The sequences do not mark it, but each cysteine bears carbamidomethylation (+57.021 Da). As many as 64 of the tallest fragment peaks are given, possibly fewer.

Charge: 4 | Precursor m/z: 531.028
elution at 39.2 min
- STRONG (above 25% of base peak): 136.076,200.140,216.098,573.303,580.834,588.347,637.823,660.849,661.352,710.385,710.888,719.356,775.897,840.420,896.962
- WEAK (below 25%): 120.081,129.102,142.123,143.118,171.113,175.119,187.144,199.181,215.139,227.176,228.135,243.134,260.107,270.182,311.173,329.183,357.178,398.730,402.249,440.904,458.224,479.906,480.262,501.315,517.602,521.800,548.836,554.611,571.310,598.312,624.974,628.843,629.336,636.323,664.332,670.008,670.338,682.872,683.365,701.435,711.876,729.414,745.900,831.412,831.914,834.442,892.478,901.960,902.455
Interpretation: ITNLEIYEWYHRNITR [99%]
Elemental formula: C97H145N27O27 | Monoisotopic mass: 2120.0803 Da | Stretches of unproven order: H11-T15
Peak assignments:
- 175.119: y1 +R
- 398.730: y6²⁺
- 480.262: y7²⁺ +Y
- 573.303: y8²⁺ +W
- 637.823: y9²⁺ +E
- 719.356: y10²⁺ +Y
- 479.906: y10³⁺
- 775.897: y11²⁺ +I
- 517.602: y11³⁺
- 840.420: y12²⁺ +E
- 896.962: y13²⁺ +L
- 598.312: y13³⁺
- 636.323: y14³⁺ +N
- 670.008: y15³⁺ +T
- 215.139: b2 +IT
- 329.183: b3 +N
- 571.310: b5 +LE
- 831.412: y12-H2O²⁺
- 831.914: y12-NH3²⁺
- 311.173: b3-H2O
- 187.144: a2
- 200.140: int(NL-CO)
- 216.098: int(TN)
- 228.135: int(NL)
- 243.134: int(LE)
- 357.178: int(NLE)
- 458.224: int(TNLE)
- 136.076: Imm-Y
- 670.338: y15³⁺ iso1

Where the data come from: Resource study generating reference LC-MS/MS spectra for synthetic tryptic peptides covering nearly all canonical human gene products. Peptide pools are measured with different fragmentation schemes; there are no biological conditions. MS/MS fragmentation: HCD. Material: synthetic peptides.